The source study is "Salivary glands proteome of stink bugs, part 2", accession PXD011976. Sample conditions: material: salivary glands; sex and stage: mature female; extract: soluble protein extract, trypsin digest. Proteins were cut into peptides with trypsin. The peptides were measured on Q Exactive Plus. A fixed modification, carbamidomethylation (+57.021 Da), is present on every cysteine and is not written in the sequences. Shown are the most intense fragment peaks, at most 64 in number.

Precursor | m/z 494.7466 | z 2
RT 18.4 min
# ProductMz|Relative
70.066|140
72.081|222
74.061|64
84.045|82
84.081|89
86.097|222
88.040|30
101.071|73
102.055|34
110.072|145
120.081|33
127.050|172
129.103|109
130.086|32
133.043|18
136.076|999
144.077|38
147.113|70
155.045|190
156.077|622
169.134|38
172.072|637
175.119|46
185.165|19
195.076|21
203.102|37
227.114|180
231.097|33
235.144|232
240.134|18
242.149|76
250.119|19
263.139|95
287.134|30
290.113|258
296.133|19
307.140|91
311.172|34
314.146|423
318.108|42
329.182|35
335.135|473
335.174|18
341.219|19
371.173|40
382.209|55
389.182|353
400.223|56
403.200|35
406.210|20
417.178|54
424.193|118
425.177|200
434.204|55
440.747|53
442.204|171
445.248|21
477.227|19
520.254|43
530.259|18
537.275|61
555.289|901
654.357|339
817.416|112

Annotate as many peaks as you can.
immonium Y: 136.076
y(5): 555.289
b(2): 172.072
y(1): 156.077
b(3): 335.135
y(3): 314.146
y(6): 654.357
int. YV-CO: 235.144
immonium L/I: 86.097
immonium V: 72.081
y(4)-NH3: 425.177
b(2)-NH3: 155.045
y(2): 227.114
y(4): 442.204
immonium H: 110.072
y(4)-H2O: 424.193
y(7): 817.416
int. YV: 263.139
a(3): 307.140
immonium Q-NH3: 84.045
int. LQ: 242.149
immonium Q: 101.071
y(5)-H2O: 537.275
b(4): 434.204
b(4)-NH3: 417.178
b(3)-NH3: 318.108
a(2): 144.077
int. LQS: 329.182
int. LQS-H2O: 311.172
int. QSA: 287.134
a(4): 406.210
y(3)-H2O: 296.133
int. VLQ: 341.219
b(5)-NH3: 530.259

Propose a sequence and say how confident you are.
GNYVLQSAH, 0.99

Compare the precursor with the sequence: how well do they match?
Theoretical m/z 494.7460; mass error +1.3 ppm.

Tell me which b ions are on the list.
b2, b3 and b4.

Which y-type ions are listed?
y1, y2, y3, y4, y5, y6 and y7.

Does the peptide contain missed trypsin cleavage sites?
No.